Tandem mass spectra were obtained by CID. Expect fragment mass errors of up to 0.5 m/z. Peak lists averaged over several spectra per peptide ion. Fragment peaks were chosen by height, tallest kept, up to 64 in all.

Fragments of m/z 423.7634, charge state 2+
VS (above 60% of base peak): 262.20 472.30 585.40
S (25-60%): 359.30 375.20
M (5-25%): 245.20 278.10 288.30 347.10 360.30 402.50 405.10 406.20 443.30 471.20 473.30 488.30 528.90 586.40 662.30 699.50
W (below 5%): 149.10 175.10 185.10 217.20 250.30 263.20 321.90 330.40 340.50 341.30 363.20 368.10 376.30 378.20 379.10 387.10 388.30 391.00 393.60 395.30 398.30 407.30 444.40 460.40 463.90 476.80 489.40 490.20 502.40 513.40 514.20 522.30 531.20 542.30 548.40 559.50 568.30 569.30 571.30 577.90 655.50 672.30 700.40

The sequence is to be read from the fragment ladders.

Precursor m/z 423.7634, charge 2+, neutral mass 845.512 Da.

Reading from the C-terminal end, the y series starts at water plus a proton (19.018):
y1 175.10: +156.08 = R
y2 288.30: +113.20 = L/I
y3 359.30: +71.00 = A
y4 472.30: +113.00 = L/I
y5 585.40: +113.10 = L/I
y6 699.50: +114.10 = N
From the last y ion to the whole peptide (MH+): 147.02 = F

We read the b series from the N-terminus, starting from a proton (1.007):
b2 262.20: +261.19 = perhaps F + N, or M(+15.99) + N (order unknown)
b3 375.20: +113.00 = L/I
b4 488.30: +113.10 = L/I
Delta mass, final b ion to full peptide (MH+ minus water): 340.21 = a gap (residues unknown)

It matches FNILALR, which is 845.512 Da by calculation. Caveat: nothing in these steps tells L from I.

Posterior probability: 99%
Identified fragments:
y1: 175.10
b2-NH3: 245.20
b2: 262.20
y2: 288.30
y3-H2O: 341.30
y3: 359.30
y3 13C: 360.30
b3: 375.20
b3 13C: 376.30
y4: 472.30
y4 13C: 473.30
b4: 488.30
b4 13C: 489.40
b5-NH3: 542.30
y5: 585.40
y5 13C: 586.40
b6-NH3: 655.50
y6: 699.50
y6 13C: 700.40